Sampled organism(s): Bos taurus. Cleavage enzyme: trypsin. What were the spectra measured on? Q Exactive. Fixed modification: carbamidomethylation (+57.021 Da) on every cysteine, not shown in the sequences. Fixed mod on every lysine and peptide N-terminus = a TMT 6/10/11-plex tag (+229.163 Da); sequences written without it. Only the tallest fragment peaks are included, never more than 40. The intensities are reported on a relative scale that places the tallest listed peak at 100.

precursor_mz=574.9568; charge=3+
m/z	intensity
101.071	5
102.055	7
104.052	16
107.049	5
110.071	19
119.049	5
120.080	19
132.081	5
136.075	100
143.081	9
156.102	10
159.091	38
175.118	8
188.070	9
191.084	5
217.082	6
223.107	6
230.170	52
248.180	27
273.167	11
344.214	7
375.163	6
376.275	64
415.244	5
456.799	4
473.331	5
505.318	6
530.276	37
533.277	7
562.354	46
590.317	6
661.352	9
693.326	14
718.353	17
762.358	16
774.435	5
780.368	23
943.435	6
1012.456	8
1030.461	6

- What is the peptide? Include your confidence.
  NADYSYSMWK (99%)

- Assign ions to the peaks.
  imm(M) 104.052
imm(Y) 136.075
imm(W) 159.091
tag ion 230.170
y(2)-NH3(2+) 273.167
b(1) 344.214
y(1) 376.275
b(2) 415.244
b(3) 530.276
y(2) 562.354
b(5)-H2O 762.358
b(5) 780.368
b(6) 943.435
b(7)-H2O 1012.456
b(7) 1030.461

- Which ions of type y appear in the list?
  y1 and y2.

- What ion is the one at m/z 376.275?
  Ion y(1) is the peak at m/z 376.275: the last residue (K), charge 1+.

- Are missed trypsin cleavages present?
  None.

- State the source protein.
  Complement component 5 (C5, A0A0F6QMJ3), residues 1061 to 1070.